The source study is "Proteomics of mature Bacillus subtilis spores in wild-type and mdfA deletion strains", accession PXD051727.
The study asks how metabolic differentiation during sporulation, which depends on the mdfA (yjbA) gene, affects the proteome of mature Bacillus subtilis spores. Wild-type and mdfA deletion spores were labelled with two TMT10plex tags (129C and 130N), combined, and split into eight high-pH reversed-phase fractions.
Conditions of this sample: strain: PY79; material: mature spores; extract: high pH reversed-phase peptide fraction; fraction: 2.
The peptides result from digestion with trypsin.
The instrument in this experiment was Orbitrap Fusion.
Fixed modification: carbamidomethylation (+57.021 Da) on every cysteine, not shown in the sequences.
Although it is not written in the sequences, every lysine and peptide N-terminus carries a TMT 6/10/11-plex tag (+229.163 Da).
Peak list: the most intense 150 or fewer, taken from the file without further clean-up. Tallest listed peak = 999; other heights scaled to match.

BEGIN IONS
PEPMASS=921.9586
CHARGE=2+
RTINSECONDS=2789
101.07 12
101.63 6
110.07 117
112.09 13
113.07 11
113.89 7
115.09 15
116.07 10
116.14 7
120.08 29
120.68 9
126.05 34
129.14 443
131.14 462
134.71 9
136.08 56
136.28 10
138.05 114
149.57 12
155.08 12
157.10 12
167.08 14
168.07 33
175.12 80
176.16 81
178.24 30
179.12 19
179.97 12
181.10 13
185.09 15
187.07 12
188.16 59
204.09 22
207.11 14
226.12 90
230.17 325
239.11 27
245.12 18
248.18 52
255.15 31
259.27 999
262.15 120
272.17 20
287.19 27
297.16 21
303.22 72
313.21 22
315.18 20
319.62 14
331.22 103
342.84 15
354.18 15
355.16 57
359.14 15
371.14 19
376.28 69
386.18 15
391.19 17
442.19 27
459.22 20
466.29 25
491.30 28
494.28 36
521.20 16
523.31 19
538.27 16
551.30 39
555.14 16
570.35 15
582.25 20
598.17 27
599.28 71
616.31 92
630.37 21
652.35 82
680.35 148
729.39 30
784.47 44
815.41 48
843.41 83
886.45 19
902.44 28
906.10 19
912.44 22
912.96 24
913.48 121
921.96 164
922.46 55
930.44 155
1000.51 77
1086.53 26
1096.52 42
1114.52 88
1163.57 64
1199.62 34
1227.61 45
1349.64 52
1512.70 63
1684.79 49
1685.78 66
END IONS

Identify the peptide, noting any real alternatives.
TYGEYSPSLPQESR
Posterior probability: 99%

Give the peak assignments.
131.14 reporter ion
129.14 reporter ion
230.17 tag ion
921.96 prec^2+
930.44 b6
680.35 b4
913.48 y8
262.15 y2
331.22 b1
616.31 y5
1114.52 b8
843.41 b5
652.35 a4
175.12 y1
1000.51 y9
303.22 a1
599.28 y5-NH3
1163.57 y10
1512.70 y13
355.16 internal PQE
136.08 imm(Y)
922.46 prec^2+ isotope
1349.64 y12
815.41 a5
1227.61 b9
1096.52 b8-H2O
551.30 b3
494.28 b2
1199.62 a9
729.39 y6
902.44 a6
442.19 internal PQES
1086.53 a8
466.29 a2
912.96 prec-H2O^2+
912.44 b6-H2O
523.31 a3
245.12 y2-NH3
391.19 y3
112.09 imm(R-NH3)
101.07 imm(Q)